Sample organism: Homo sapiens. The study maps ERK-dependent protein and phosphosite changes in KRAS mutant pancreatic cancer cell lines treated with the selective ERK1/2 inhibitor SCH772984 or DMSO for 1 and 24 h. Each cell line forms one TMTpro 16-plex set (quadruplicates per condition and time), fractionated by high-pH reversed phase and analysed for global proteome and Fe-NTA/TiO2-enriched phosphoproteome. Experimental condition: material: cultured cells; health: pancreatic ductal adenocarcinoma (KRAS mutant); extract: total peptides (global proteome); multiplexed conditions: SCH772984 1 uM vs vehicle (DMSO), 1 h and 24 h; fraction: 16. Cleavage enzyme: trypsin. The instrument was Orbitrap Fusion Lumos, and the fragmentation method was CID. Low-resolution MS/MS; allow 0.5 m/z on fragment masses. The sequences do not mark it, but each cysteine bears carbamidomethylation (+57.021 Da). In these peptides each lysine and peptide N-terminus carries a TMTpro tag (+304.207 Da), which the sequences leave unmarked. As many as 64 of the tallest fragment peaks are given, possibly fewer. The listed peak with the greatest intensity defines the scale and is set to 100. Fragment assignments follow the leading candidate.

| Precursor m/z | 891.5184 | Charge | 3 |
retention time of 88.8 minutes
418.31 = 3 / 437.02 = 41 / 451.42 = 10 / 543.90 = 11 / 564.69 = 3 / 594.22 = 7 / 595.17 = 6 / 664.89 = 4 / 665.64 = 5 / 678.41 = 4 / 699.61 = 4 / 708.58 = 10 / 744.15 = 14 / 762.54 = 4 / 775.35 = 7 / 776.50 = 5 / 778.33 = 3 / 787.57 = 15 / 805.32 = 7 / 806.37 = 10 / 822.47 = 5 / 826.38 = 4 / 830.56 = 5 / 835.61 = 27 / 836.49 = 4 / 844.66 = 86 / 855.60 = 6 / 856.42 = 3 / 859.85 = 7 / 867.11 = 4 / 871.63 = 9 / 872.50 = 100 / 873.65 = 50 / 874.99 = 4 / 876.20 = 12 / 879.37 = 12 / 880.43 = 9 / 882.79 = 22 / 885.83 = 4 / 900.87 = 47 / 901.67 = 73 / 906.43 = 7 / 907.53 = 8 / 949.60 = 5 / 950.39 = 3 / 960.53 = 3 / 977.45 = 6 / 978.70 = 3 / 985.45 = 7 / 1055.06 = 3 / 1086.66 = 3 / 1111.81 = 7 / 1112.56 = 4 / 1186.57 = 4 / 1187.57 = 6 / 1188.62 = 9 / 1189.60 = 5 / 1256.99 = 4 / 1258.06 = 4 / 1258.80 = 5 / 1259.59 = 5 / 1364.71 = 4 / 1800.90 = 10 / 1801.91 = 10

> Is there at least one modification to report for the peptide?
The answer is no.

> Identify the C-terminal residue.
Lysine (K).

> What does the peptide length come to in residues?
A total of 16 residues.

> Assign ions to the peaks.
451.42 (y1); 678.41 (y3); 775.35 (y4); 872.50 (y5); 437.02 (y5 2+); 985.45 (y6); 1186.57 (y8); 1086.66 (b4); 543.90 (b4 2+); 708.58 (b7 2+); 744.15 (b8 2+); 787.57 (b9 2+); 844.66 (b10 2+); 1800.90 (b11); 900.87 (b11 2+); 949.60 (b12 2+); 1055.06 (b14 2+); 1111.81 (b15 2+); 806.37 (b2-H2O); 778.33 (b9-H2O 2+); 835.61 (b10-H2O 2+); 873.65 (y5 isotope); 1801.91 (b11 isotope)

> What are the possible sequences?
SKFDELSASNLPPNLK
Est. probability: 99%

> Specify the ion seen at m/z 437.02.
Assignment for m/z 437.02: y5 2+, i.e. the last 5 residues (PPNLK), charge 2+.

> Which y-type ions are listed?
y1, y3, y4, y5, y6 and y8.

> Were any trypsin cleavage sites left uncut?
1 in total, after K2.

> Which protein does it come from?
Large ribosomal subunit protein mL50 (MRPL50, Q8N5N7), residues 138 to 153.